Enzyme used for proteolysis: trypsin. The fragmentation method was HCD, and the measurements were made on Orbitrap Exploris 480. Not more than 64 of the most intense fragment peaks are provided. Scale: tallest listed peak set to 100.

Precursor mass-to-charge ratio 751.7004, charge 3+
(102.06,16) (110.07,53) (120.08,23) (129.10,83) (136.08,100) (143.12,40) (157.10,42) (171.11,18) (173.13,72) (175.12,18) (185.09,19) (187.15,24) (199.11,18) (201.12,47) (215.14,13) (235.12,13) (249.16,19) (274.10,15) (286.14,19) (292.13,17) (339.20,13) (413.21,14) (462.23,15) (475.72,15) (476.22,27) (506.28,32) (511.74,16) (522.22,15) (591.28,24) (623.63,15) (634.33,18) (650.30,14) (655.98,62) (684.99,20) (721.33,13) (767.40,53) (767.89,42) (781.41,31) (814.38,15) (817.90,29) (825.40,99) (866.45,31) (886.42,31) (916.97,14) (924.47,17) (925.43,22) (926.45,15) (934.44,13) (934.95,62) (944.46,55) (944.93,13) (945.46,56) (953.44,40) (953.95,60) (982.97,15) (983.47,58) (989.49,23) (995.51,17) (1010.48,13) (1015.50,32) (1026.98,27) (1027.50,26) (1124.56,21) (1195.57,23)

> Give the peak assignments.
- 175.12: y1
- 591.28: y5
- 825.40: y7
- 413.21: y7++
- 924.47: y8
- 995.51: y9
- 1124.56: y10
- 1195.57: y11
- 767.40: y14++
- 866.45: y16++
- 916.97: y17++
- 292.13: b3
- 522.22: b5
- 339.20: internal PIQ
- 102.06: imm E
- 110.07: imm H
- 136.08: imm Y

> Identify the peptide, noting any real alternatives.
1. AGYETPTPIQAEAVPHVMEGR, highly likely

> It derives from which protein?
DEAD-box ATP-dependent RNA helicase RhpA (C3Y92_01245, A0A4P6HG71, Solidesulfovibrio carbinolicus), residues 19 to 39.

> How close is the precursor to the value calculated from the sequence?
We calculate m/z 751.7038, so the error is -4.5 ppm.